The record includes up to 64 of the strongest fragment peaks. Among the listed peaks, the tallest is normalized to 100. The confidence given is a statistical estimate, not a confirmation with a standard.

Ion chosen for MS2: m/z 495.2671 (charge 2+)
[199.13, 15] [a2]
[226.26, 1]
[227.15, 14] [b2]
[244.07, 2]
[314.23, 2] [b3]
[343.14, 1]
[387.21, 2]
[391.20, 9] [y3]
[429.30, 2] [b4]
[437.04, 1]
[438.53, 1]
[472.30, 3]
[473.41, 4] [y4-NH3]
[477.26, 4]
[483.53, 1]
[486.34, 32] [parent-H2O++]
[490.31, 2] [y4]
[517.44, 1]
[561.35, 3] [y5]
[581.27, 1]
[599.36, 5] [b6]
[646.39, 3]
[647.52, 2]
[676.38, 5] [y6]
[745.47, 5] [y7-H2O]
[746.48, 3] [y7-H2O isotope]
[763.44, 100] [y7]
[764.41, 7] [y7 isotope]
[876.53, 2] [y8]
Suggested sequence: IISDAVSER (prob. 99%)
Mods: none | Formula: C41H72N12O16 | Explained intensity: 90% | Bonds covered: 6 of 8 | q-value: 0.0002 | Precursor neutral mass: 988.520 Da | Stretches of unproven order: S7-R9

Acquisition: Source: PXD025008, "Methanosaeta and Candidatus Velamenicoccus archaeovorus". Sample details: run type: fraction series; organism: Methanosaeta and Candidatus Velamenicoccus archaeovorus (enrichment culture); material: cells; medium: methanogenic medium with limonene as carbon source; extract: 10 000 S pellet (10kS cells); fraction: gel slice 01. Peptides were produced with trypsin as the protease. Data were collected with CID fragmentation on LTQ Orbitrap Velos. Low-resolution MS/MS; allow 0.5 m/z on fragment masses.